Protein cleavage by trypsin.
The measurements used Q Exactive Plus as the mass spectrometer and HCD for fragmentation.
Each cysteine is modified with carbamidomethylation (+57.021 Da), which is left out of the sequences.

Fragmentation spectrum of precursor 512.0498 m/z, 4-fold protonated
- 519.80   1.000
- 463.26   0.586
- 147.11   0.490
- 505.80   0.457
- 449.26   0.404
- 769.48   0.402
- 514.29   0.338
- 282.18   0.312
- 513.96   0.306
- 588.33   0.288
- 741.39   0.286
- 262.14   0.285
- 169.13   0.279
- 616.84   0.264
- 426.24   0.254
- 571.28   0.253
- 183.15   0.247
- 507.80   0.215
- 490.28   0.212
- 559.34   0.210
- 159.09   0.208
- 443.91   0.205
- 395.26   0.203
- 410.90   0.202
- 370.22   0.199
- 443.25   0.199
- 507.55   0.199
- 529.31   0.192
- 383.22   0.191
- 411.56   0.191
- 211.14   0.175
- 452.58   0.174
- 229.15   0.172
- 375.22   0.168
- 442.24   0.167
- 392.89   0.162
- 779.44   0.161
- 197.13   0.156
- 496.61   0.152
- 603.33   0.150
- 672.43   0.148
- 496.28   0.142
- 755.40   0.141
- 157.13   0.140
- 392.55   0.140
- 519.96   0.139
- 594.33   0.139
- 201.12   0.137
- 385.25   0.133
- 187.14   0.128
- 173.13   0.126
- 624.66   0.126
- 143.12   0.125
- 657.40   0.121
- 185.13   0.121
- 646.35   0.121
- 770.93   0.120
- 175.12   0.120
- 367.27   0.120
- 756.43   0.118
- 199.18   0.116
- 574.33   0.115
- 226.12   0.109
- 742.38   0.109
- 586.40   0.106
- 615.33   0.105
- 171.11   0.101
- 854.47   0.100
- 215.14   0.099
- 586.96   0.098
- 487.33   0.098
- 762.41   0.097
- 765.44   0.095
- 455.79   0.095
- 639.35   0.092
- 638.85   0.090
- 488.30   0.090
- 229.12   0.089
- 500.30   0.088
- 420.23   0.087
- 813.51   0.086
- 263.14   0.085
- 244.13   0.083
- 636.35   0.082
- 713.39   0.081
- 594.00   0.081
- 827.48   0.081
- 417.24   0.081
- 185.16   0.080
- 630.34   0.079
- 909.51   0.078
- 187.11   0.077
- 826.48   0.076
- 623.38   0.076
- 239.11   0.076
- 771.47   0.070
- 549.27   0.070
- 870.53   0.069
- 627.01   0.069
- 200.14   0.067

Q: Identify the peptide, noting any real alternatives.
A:
#1 RARGLANWLHTPLAIIDK (confidence 99%)

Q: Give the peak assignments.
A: 147.11 (y1), 159.09 (imm(W)), 244.13 (y2-H2O), 262.14 (y2), 282.18 (internal-PLA), 370.22 (b7++), 375.22 (y3), 383.22 (internal-TPLA), 385.25 (y7++), 392.55 (b10+++), 392.89 (b10+++ 13C), 395.26 (internal-PLAI), 426.24 (b11+++), 463.26 (b8++), 488.30 (y4), 496.28 (b13+++), 496.61 (b13+++ 13C), 507.55 (p-H2O++++), 507.80 (p-H2O++++ 13C), 519.80 (b9++), 519.96 (b14+++), 559.34 (y5), 588.33 (b10++), 623.38 (internal-PLAIID), 638.85 (b11++), 639.35 (b11++ 13C), 672.43 (y6), 769.48 (y7), 770.93 (b14-NH3++), 779.44 (b14++), 870.53 (y8), 909.51 (y16++)

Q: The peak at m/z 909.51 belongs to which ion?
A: m/z 909.51 corresponds to y16++, i.e. the last 16 residues (RGLANWLHTPLAIIDK), charge 2+.